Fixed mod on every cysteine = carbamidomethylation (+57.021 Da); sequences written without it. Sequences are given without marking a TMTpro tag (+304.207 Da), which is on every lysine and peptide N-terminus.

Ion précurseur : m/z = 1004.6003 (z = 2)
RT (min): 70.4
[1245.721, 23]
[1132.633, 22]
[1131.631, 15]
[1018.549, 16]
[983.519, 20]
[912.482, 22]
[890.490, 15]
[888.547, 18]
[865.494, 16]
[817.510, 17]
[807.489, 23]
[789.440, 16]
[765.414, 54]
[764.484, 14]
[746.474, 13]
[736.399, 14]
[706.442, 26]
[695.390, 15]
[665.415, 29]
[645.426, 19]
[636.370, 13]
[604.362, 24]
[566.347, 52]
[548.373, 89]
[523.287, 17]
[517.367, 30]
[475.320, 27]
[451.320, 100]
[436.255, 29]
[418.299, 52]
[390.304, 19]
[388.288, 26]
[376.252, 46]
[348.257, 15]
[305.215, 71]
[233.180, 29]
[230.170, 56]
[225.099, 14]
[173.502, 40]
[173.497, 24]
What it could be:
#1 AVEGQTQLLVVDK, 0.99
Modifications: only the fixed ones
Molecular formula: C77[13C]14H156N18[15N]4O27
Precursor error: -0.0 ppm
Explained intensity: 38%
Backbone bonds with an ion: 11 of 12
Protein: Na(+)/H(+) exchange regulatory cofactor NHE-RF2 (Nherf2, Q920G2)
Species: Rattus norvegicus
Order not shown by the fragments: G4-Q5
Assignments:
  451.320 y1
  566.347 y2
  665.415 y3
  764.484 y4
  376.252 b1
  475.320 b2
  604.362 b3
  789.440 b5
  890.490 b6
  1018.549 b7
  1131.631 b8
  746.474 y4-H2O
  348.257 a1
  305.215 intact tag

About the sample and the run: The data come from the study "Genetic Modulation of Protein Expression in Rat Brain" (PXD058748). The sample is from Rattus norvegicus. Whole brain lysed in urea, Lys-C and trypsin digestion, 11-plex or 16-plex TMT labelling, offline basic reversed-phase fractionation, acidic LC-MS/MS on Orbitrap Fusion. Experimental condition: material: whole brain. The protein sample was treated with trypsin for digestion. MS/MS on Orbitrap Fusion, fragmentation by HCD.